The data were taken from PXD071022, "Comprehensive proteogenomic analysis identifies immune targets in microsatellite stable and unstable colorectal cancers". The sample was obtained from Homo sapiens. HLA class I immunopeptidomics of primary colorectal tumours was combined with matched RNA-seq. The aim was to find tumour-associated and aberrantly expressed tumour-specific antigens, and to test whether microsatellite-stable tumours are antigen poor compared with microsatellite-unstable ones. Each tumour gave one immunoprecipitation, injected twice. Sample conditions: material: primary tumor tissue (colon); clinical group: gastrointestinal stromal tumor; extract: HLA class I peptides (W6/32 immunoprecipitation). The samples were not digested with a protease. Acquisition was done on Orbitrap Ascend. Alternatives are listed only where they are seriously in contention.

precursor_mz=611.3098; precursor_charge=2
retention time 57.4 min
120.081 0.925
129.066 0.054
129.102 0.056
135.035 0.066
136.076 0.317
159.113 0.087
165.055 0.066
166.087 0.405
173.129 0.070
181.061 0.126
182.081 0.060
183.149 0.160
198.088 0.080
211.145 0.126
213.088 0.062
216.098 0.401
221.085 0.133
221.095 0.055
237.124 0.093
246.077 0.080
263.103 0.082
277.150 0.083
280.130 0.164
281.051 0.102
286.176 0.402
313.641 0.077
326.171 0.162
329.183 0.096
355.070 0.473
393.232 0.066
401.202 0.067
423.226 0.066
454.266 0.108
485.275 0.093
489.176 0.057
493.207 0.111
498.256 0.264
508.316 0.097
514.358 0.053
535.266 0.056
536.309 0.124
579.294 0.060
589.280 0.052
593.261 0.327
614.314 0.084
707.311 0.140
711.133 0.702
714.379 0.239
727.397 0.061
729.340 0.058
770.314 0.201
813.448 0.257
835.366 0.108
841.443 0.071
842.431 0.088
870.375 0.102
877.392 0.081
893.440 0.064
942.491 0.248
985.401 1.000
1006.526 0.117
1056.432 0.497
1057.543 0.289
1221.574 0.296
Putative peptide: SQIKQEVENF, 99%
Mods: none
Calculated mass: 1220.6037 Da
Error: +1.1 ppm
Backbone bonds with an ion: 6 of 9
Protein's organism: Homo sapiens
Neutral mass: 1220.605 Da
Order taken from the database: S1-Q2, K4-E6
Peak annotations: y1 = 166.087, y2 = 280.130, y7 = 893.440, y8 = 1006.526, b2 = 216.098, b3 = 329.183, b6 = 714.379, b7 = 813.448, b8 = 942.491, y2-NH3 = 263.103, b2-H2O = 198.088, internal-KQEV = 485.275, F immonium = 120.081